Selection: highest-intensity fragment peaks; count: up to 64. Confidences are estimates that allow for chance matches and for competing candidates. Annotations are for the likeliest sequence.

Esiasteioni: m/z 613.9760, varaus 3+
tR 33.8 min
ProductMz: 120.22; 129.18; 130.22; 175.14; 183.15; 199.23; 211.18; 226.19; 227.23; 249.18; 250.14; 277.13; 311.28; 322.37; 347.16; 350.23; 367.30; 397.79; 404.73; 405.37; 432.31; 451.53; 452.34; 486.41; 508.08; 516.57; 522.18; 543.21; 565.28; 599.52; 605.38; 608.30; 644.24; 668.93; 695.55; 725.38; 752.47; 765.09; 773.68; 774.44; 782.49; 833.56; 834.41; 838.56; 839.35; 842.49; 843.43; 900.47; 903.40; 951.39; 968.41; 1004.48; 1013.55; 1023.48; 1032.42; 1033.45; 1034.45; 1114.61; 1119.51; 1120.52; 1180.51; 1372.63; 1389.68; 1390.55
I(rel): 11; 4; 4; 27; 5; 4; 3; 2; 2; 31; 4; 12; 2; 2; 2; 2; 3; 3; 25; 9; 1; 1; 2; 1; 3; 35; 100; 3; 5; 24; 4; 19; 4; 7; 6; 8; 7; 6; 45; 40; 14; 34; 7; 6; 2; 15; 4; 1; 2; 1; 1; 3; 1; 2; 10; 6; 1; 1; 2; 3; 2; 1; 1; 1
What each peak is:
120.22 → immonium F
175.14 → y1
249.18 → a2
277.13 → b2
347.16 → y3
404.73 → y7²⁺
516.57 → b8²⁺
522.18 → y13³⁺
543.21 → y5-NH3
565.28 → y14³⁺
599.52 → y10²⁺
608.30 → precursor-H2O³⁺
644.24 → y6-NH3
773.68 → y13-H2O²⁺
782.49 → y13²⁺
833.56 → b14²⁺
903.40 → b7
1032.42 → b8
1033.45 → b8 M+1
1180.51 → y10-NH3
Ranked matches:
* FEPIRPYEFTGRGDR (confident)
Molecular formula: C83H122N24O24 | Calculated mass: 1838.9064 Da | Mass error: -0.1 ppm | Intensity explained: 68% | Residues whose order the peaks leave open: P3-R5, P6-Y7, F9-R12, G13-D14

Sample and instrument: Protein digestion was performed with trypsin. For these measurements the instrument was Orbitrap Fusion and fragmentation was done by HCD. The fragment scans are low resolution (about ±0.5 m/z).